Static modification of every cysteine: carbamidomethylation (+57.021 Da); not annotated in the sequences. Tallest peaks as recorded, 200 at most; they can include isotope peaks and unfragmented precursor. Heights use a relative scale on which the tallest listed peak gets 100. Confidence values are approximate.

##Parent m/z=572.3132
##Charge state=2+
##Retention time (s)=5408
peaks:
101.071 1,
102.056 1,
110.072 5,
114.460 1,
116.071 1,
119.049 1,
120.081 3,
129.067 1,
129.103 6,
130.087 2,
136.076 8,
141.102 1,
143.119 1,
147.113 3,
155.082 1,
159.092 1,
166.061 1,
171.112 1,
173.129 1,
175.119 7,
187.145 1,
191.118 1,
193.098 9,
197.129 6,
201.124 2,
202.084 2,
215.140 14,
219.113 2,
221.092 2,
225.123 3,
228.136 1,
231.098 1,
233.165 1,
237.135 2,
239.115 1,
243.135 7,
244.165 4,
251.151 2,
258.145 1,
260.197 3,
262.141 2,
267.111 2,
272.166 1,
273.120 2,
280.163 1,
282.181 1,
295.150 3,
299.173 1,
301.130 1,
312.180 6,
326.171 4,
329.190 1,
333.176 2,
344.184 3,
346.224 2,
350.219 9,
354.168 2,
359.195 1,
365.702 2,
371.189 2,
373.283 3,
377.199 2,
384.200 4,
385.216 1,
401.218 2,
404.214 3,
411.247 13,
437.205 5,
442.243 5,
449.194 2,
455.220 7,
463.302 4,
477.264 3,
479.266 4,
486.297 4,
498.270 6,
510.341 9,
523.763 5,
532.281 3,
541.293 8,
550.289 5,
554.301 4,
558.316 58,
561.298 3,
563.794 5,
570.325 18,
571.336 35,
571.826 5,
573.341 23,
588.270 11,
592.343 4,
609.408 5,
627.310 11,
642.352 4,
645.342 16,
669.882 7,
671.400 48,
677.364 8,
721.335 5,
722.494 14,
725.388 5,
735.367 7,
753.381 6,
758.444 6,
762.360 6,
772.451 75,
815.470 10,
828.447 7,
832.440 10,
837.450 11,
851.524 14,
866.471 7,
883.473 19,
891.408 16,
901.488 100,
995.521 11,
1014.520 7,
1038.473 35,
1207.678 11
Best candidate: ELETLFVHR
Probability: 0.99
Modified residues: none
Chemical formula: C52H82N14O15
Calculated mass: 1142.6084 Da
Error: +3.0 ppm
Bond coverage: 7 of 8
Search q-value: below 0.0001
Measured neutral mass: 1142.612 Da
Residues whose order the peaks leave open: E1-L2
Ions assigned:
a1+ 102.056
H immonium 110.072
F immonium 120.081
y1+ 175.119
a2+ 215.140
b2-H2O+ 225.123
internal ET 231.098
internal VH 237.135
b2+ 243.135
y2-NH3+ 295.150
y2+ 312.180
a3+ 344.184
b3-H2O+ 354.168
y3+ 411.247
y7-H2O++ 442.243
b4-H2O+ 455.220
y4-NH3+ 541.293
y4+ 558.316
parent-NH3++ 563.794
y5+ 671.400
y6+ 772.451
b7+ 832.440
y7-H2O+ 883.473
y7+ 901.488
Likely also present: LKEHASSLELVHIIK [z=3] - y1+ 147.113, y2+ 260.197, y3+ 373.283, y4+ 510.341, y5+ 609.408, y6+ 722.494, b8+ 866.471, b9+ 995.521, b11+ 1207.678

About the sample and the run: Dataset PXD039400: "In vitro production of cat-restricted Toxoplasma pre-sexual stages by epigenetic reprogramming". The study's record names Homo sapiens and Toxoplasma gondii RH. Digestion of the proteins employed trypsin. Note that the instrument was Q Exactive HF.